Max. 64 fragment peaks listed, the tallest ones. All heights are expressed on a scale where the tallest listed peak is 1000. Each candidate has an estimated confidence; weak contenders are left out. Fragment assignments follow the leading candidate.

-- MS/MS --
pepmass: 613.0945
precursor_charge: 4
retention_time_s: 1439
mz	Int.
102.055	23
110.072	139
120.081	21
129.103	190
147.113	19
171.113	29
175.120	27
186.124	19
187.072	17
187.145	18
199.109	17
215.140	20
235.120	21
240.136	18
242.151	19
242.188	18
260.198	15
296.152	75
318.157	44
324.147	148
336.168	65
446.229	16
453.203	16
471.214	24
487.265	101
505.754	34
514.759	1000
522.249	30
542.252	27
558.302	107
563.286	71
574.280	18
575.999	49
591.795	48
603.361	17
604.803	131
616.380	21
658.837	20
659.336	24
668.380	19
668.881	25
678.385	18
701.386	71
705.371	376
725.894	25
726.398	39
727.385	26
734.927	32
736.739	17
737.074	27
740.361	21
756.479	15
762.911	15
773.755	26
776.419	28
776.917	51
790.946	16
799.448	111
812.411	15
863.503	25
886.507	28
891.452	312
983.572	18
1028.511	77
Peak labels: 175.12: y1 +R, 616.38: y5, 762.91: y14++, 736.74: y20+++, 242.15: b2 +IQ, 102.06: E immonium, 110.07: H immonium, 737.07: y20+++ isotope
Call: IQEIVDKVAASHKDADISLIQR (toss-up)
Observed mass: 2448.349 Da

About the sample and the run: Species listed for the study: Nitratidesulfovibrio vulgaris str. Hildenborough and Methanococcus maripaludis S2. Sample details: material: whole cells; medium: CCMA medium, anaerobic, 37 °C; time: stationary phase. Digestion of the proteins employed trypsin. Acquisition: HCD on Orbitrap Exploris 480.